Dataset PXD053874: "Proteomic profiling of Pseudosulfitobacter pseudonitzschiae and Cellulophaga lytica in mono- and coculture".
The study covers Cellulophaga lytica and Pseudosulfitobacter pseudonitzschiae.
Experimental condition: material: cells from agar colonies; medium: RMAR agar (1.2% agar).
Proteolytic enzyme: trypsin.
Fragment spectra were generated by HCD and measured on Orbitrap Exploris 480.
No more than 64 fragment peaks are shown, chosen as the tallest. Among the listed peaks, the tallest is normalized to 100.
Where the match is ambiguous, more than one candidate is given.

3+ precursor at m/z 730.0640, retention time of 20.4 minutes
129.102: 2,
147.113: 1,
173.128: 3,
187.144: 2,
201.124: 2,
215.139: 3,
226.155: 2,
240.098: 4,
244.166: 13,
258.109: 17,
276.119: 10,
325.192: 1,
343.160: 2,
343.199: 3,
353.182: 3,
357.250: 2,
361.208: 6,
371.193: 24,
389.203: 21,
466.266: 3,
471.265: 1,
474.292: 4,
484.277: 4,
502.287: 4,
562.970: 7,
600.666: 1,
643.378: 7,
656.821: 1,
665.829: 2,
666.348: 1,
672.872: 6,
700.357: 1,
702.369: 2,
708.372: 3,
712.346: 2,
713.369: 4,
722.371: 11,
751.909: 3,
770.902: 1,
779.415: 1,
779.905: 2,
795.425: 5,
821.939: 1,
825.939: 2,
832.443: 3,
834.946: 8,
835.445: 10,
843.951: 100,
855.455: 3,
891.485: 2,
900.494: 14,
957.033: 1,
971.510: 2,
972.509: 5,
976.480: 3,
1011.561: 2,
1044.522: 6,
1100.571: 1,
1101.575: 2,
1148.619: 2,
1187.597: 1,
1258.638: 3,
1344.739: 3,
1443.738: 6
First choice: SSTIIPSGTPVHRPN[+0.9840]GQTLPK, very strong
Chemical formula: C95H158N28O31 | Mass error: +2.5 ppm | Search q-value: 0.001 | Protein: fumarylacetoacetase (Celly_2655, F0R9X7) | Neutral mass: 2187.170 Da
Ion assignments: y16++ at 843.951, b4-H2O+ at 371.193, b4+ at 389.203, b3-H2O+ at 258.109, y17++ at 900.494, y2+ at 244.166, y16-NH3++ at 835.445, b3+ at 276.119, y16-H2O++ at 834.946, y6+ at 643.378, a4+ at 361.208, y12++ at 672.872, y15++ at 795.425, b5+ at 502.287, a5+ at 474.292, b5-H2O+ at 484.277, int TI at 215.139, int QTL at 343.199, y8+ at 855.455, y12+ at 1344.739, y14++ at 751.909, int TI-CO at 187.144, y2-H2O+ at 226.155, int PSGT at 343.160, int PVHRPN[+0.9840] at 702.369, y9+ at 1011.561, y10+ at 1148.619, y3+ at 357.250, y17-H2O++ at 891.485, y1-H2O+ at 129.102, y18++ at 957.033, y1+ at 147.113